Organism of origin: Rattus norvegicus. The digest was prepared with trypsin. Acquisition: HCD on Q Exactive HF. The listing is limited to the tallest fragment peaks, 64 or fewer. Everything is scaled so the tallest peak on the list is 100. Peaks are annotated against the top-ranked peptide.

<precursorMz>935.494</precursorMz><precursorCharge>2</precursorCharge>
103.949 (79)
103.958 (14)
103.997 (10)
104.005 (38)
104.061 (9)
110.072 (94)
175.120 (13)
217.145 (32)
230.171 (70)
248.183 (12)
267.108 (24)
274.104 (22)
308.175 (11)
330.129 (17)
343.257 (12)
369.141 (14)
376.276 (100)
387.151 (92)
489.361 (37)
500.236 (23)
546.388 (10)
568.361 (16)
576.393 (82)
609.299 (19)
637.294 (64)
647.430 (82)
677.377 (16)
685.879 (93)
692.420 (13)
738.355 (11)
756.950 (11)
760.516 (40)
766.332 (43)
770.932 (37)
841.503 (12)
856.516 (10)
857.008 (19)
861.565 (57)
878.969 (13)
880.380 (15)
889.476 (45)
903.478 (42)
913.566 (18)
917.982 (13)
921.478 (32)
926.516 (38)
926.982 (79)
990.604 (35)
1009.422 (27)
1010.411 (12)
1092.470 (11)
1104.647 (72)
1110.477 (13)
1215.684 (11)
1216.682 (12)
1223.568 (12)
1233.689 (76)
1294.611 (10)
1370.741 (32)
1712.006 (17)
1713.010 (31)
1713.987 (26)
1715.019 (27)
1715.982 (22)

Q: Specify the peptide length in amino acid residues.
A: Residues: 15.

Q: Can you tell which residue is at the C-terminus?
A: Lysine (K).

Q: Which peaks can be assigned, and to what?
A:
376.276 y(1)
110.072 imm. H
685.879 y(10)++
387.151 b(4)
647.430 y(4)
576.393 y(3)
926.982 precursor-NH3++
1233.689 y(9)
1104.647 y(8)
230.171 intact tag
637.294 b(6)
861.565 y(6)
766.332 b(7)
760.516 y(5)
770.932 y(12)++
489.361 y(2)
990.604 y(7)
1370.741 y(10)
1009.422 b(9)
267.108 int HE
500.236 b(5)
274.104 int TDG
609.299 a(6)
330.129 b(3)
880.380 b(8)
369.141 b(4)-H2O
878.969 y(14)++
1110.477 b(10)
1216.682 y(9)-H2O isotope
1092.470 b(10)-H2O
1215.684 y(9)-H2O
308.175 int GLH

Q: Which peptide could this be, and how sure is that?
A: (ac)-ATDGLHENETLASLK(tmt)
How sure: very high

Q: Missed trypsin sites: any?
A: Missed sites: 0.

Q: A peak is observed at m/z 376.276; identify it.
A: m/z 376.276 is labelled y(1), which refers to the last residue (K), charge 1+.

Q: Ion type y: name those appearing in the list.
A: y1, y2, y3, y4, y5, y6, y7, y8, y9, y10, y12 and y14.

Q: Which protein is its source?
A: Guanine nucleotide-binding protein subunit beta-5 (Gnb5, P62882), residues 2 to 16.